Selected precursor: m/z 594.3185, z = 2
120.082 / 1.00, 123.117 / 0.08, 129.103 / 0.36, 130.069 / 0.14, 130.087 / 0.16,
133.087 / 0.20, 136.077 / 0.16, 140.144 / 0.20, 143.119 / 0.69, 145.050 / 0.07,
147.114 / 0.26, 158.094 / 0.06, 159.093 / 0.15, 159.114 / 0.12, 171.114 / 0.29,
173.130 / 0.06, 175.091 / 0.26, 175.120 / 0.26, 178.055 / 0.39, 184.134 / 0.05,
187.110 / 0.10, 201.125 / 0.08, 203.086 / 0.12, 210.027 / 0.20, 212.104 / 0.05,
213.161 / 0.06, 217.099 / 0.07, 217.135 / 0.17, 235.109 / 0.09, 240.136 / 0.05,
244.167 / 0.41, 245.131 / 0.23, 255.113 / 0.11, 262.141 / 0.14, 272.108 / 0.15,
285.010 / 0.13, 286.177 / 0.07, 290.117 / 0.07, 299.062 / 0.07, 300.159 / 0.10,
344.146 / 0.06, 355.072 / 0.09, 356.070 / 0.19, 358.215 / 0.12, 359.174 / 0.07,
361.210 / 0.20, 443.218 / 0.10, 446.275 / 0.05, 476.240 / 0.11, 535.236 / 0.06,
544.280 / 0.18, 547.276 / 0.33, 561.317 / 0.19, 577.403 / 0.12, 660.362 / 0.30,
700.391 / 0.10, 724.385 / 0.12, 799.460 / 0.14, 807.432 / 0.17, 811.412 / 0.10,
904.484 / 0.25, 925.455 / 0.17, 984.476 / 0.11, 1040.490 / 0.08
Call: MASVVIDDLPK
Probability correct: 99%
Formula: C52H90N12O17S | Share of listed intensity explained: 19% | Cleavages seen: 6 of 10 | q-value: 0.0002 | Source protein: DNA excision repair protein ERCC-6-like (ERCC6L, Q2NKX8) | Residues: 772-782 | Neutral mass: 1186.622 Da | Residues whose order the peaks leave open: M1-A2, I6-L9
Ions assigned: {"y1-18": 129.103, "y1-17": 130.087, "y1": 147.114, "a2": 175.091, "b2": 203.086, "y2": 244.167, "b3-18": 272.108, "b3": 290.117, "y6": 700.391, "y7": 799.460}

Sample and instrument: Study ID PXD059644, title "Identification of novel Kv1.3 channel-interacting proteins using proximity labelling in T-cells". Sample source (organism): Homo sapiens. Experimental condition: strain: Jurkat clone E6-1; material: cells; medium: RPMI-1640 with 10% FBS. enzyme=trypsin. Instrument | Q Exactive. Where isotope peaks gave a fragment's charge, it was converted to its singly charged m/z.